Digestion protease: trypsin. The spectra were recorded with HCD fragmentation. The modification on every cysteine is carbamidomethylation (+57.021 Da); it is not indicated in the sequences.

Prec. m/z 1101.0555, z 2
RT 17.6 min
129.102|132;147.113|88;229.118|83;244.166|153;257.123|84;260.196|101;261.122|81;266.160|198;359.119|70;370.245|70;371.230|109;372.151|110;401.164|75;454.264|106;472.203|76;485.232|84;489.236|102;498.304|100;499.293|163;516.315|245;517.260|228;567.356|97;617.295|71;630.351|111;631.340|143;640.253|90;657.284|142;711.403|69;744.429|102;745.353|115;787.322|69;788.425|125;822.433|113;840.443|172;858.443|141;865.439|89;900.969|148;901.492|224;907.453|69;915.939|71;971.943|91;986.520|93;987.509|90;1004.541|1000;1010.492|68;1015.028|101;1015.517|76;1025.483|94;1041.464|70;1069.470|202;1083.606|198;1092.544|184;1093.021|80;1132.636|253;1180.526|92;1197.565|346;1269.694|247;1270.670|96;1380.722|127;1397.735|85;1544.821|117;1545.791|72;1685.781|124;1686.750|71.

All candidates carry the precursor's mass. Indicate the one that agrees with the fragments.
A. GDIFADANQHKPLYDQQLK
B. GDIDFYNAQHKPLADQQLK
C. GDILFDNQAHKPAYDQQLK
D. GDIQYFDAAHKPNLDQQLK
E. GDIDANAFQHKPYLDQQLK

Option E, GDIDANAFQHKPYLDQQLK. Matched b and y ion counts: 12 for A, 8 for B, 7 for C, 8 for D and 17 for E.

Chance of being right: 0.99
Peaks accounted for: y1 = 147.113; y2 = 260.196; y4 = 516.315; y5 = 631.340; y6 = 744.429; y8 = 1004.541; y9 = 1132.636; y10 = 1269.694; y12 = 1544.821; y15++ = 900.969; y17++ = 1015.028; b4 = 401.164; b5 = 472.203; b7 = 657.284; b10 = 1069.470; b11 = 1197.565; b15 = 1685.781; y1-H2O = 129.102; y3-H2O = 370.245; y3-NH3 = 371.230; y4-H2O = 498.304; y8-NH3 = 987.509; y11-NH3 = 1380.722; b7-NH3 = 640.253; b8-NH3 = 787.322; b11-NH3 = 1180.526; parent-NH3++ = 1092.544; internal DI = 229.118; internal QQ = 257.123; internal PY = 261.122; internal HK = 266.160; internal DQQ = 372.151; internal LDQQ = 485.232; internal PYLD = 489.236; internal PYLDQ = 617.295; internal PYLDQQ = 745.353